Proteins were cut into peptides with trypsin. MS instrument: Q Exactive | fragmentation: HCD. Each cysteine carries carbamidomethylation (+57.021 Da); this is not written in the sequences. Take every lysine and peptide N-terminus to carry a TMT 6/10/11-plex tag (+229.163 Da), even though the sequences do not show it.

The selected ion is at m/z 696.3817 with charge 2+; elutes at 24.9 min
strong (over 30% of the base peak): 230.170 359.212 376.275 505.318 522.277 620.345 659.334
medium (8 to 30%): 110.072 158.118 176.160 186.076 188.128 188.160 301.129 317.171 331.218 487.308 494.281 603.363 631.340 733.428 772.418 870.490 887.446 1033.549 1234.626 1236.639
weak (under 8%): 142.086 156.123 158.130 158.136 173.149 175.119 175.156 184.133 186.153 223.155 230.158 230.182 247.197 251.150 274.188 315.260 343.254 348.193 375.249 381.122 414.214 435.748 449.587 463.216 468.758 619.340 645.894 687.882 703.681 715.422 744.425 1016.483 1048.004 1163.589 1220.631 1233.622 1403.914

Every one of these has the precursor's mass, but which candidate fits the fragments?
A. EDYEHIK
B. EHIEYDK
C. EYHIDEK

Choose C, EYHIDEK. The matched b and y ions number 4 for A, 4 for B and 13 for C.

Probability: 99%
Peak labels: 230.170 [whole tag], 505.318 [y2], 359.212 [b1], 659.334 [b3], 376.275 [y1], 620.345 [y3], 522.277 [b2], 331.218 [a1], 733.428 [y4], 887.446 [b5], 631.340 [a3], 110.072 [imm. H], 494.281 [a2], 301.129 [int. YH], 870.490 [y5], 1033.549 [y6], 772.418 [b4], 487.308 [y2-H2O], 744.425 [a4], 1016.483 [b6], 435.748 [y5(2+)], 414.214 [int. YHI], 223.155 [int. HI-CO], 251.150 [int. HI], 715.422 [y4-H2O]